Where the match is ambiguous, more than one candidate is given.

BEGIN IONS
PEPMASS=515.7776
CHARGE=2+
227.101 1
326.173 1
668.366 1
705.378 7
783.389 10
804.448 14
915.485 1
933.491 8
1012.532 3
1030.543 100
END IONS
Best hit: PEVQK[hydroxyisobutyryl]DTK (probable, 90%)
Mods: hydroxyisobutyrylation on K5; Formula: C44H75N11O17; Theoretical neutral mass: 1029.5342 Da; Matched intensity: 98%; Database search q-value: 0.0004; Protein's organism: Mus musculus; Specificity: one end was not made by the enzyme
Identified fragments:
precursor+: 1030.543
y6+: 804.448
b6+: 783.389
y7+: 933.491
y5+: 705.378
b5+: 668.366
b3+: 326.173
b2+: 227.101
y7-H2O+: 915.485

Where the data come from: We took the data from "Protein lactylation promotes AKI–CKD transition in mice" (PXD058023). Source species: Mus musculus. The sample: material: kidney. The enzyme used for digestion was trypsin. Run on timsTOF Pro. Fragments with a clear isotope pattern were recalculated as singly charged ions.